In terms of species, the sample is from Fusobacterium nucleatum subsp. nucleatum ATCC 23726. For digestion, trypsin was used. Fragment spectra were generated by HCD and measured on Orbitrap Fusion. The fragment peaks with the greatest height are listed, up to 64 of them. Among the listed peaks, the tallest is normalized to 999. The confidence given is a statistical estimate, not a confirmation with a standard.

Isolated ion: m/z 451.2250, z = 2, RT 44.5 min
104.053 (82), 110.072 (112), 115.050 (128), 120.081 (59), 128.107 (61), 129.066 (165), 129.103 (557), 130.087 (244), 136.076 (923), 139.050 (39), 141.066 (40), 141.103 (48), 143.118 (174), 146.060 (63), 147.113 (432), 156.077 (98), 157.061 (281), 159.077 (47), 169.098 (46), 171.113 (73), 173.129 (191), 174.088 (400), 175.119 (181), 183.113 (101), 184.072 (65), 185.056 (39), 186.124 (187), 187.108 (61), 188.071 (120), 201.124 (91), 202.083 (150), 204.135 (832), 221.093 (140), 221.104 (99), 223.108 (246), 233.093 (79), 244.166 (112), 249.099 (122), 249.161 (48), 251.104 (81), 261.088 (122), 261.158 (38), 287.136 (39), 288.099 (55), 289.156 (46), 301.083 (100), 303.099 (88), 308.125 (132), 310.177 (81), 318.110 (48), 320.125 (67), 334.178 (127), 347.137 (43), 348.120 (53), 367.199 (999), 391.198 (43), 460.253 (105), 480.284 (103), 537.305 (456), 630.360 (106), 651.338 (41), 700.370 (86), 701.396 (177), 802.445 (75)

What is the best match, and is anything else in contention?
NSYGIYGK, firm, 99%

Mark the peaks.
147.11	y_1+
204.14	y_2+
367.20	y_3+
480.28	y_4+
537.31	y_5+
700.37	y_6+
202.08	b_2+
129.10	y_1-H2O+
130.09	y_1-NH3+
186.12	y_2-H2O+
187.11	y_2-NH3+
184.07	b_2-H2O+
185.06	b_2-NH3+
347.14	b_3-H2O+
348.12	b_3-NH3+
174.09	a_2+
143.12	int(GI-CO)
171.11	int(GI)
221.09	int(YG)
223.11	int(SY-CO)
233.09	int(SY-H2O)
251.10	int(SY)
308.13	int(SYG)
334.18	int(YGI)
391.20	int(GIYG)
136.08	Y immonium